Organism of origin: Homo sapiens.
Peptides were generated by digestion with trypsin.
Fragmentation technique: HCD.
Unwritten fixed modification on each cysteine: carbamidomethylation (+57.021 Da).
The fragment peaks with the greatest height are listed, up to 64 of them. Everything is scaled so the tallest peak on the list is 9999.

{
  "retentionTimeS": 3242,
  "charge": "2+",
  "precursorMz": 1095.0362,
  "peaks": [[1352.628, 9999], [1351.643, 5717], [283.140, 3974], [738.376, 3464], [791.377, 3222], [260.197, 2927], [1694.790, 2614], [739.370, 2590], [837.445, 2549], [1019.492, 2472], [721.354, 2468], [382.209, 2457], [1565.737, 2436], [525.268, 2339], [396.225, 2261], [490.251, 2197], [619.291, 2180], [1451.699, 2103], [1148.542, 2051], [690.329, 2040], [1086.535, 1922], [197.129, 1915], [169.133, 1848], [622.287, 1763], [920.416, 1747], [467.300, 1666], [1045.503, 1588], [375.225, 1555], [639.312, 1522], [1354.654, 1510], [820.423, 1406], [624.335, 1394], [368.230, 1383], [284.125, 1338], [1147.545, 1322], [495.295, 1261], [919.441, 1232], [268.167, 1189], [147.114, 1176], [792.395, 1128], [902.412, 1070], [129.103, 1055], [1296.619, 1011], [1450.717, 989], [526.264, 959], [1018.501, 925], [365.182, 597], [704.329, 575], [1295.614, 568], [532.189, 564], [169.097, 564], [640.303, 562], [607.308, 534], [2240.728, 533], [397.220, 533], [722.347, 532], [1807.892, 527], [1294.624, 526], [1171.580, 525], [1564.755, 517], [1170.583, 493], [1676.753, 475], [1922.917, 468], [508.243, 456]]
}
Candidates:
1) VPANLENVGFEVQ(+0.98)TAEDDLK | 90%
2) VPANLEN(+0.98)VGFEVQTAEDDLK | 5%
The site of the modification is ambiguous.
Theoretical neutral mass: 2188.0536 Da | Explained intensity: 75% | Backbone bonds with an ion: 19 of 19 | Source protein: Complement component C6 (C6, P13671) | Taxon: Homo sapiens | Stretches of unproven order: none
Annotation under the best match: 1352.63 -> y12 | 283.14 -> internal PAN | 738.38 -> b7 | 791.38 -> y7 | 260.20 -> y2 | 1694.79 -> y15 | 837.45 -> b8 | 1019.49 -> y9 | 721.35 -> b7-NH3 | 382.21 -> b4 | 1565.74 -> y14 | 525.27 -> internal PANLE | 396.23 -> internal PANL | 490.25 -> y4 | 619.29 -> y5 | 1451.70 -> y13 | 1148.54 -> y10 | 690.33 -> y6 | 1086.54 -> prec-NH3^2 | 197.13 -> b2 | 169.13 -> a2 | 920.42 -> y8 | 467.30 -> a5 | 1045.50 -> y19^2 | 375.23 -> y3 | 639.31 -> internal PANLEN | 820.42 -> b8-NH3 | 624.34 -> b6 | 495.30 -> b5 | 268.17 -> b3 | 147.11 -> y1 | 902.41 -> y8-H2O | 129.10 -> y1-H2O | 365.18 -> b4-NH3 | 1295.61 -> y11 | 169.10 -> internal PA | 607.31 -> b6-NH3 | 1807.89 -> y16 | 1171.58 -> b11+i | 1170.58 -> b11 | 1676.75 -> y15-H2O